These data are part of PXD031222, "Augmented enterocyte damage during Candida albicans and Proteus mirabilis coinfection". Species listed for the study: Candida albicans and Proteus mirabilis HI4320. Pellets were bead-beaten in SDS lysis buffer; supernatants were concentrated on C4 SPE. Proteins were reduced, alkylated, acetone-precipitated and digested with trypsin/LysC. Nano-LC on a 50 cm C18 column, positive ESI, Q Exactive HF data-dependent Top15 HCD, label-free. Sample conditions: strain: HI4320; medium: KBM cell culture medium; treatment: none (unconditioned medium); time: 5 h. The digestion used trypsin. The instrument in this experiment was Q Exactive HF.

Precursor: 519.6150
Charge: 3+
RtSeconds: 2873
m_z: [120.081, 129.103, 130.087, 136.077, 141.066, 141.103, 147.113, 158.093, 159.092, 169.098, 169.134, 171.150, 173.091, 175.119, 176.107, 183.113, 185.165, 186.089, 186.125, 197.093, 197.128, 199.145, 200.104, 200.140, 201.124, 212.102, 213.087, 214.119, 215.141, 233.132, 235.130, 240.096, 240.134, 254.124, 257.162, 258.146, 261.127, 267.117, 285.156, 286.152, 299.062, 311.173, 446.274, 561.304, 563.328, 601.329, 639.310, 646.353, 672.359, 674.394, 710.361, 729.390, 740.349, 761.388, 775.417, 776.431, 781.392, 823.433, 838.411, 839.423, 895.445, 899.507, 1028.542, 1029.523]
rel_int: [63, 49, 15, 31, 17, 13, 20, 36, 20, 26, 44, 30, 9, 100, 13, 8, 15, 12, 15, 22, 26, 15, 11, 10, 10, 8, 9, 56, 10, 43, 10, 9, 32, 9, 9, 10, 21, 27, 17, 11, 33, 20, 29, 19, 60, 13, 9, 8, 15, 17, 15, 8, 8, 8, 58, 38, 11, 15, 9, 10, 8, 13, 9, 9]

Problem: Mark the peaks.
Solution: y1 175.119 | immonium F 120.081 | y4 563.328 | y6 775.417 | b2 214.119 | y1-NH3 158.093 | b2-NH3 197.093 | b3 285.156 | a2 186.125 | y12^2+ 672.359 | y10^2+ 601.329 | AAG internal 200.104 | y2-NH3 286.152 | a3 257.162 | y8-NH3 1028.542 | y13^2+ 729.390

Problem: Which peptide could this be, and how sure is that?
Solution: VNAAGVNRPDIFQR - 99%

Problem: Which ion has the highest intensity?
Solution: m/z 175.119 is due to y1, that is, the last residue (R), charge 1+.

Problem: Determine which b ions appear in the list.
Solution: b2 and b3.